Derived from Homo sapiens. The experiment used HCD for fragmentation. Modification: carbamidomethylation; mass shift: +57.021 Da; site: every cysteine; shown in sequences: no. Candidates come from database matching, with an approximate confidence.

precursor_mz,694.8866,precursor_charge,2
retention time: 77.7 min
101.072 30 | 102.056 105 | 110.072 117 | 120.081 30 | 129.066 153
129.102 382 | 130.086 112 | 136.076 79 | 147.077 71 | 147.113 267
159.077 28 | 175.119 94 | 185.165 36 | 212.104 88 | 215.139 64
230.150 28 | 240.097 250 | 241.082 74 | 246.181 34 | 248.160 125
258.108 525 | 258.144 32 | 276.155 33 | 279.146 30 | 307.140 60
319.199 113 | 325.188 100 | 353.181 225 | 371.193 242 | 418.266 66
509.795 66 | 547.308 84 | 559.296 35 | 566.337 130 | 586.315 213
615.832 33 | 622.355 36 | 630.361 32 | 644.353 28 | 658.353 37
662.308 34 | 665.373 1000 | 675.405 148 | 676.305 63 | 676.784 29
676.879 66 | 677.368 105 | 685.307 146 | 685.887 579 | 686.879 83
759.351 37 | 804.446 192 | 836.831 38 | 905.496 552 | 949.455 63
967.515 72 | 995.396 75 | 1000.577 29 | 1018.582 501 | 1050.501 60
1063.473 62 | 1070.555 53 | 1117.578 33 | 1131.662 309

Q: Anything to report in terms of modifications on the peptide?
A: No, none.

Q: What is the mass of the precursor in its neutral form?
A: By the relation M = (m/z − 1.00728) × 2, M is 1387.759 Da.

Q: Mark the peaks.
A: 147.113 is y(1) | 248.160 is y(2) | 319.199 is y(3) | 418.266 is y(4) | 547.308 is y(5) | 675.405 is y(6) | 804.446 is y(7) | 905.496 is y(8) | 1018.582 is y(9) | 509.795 is y(9)++ | 1131.662 is y(10) | 566.337 is y(10)++ | 630.361 is y(11)++ | 258.108 is b(2) | 371.193 is b(3) | 129.102 is y(1)-H2O | 130.086 is y(1)-NH3 | 230.150 is y(2)-H2O | 1000.577 is y(9)-H2O | 240.097 is b(2)-H2O | 241.082 is b(2)-NH3 | 353.181 is b(3)-H2O | 102.056 is a(1) | 685.887 is precursor-H2O++ | 215.139 is int. LT | 258.144 is int. EK | 101.072 is imm(Q)

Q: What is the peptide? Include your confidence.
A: EQILTEKEVATK 99%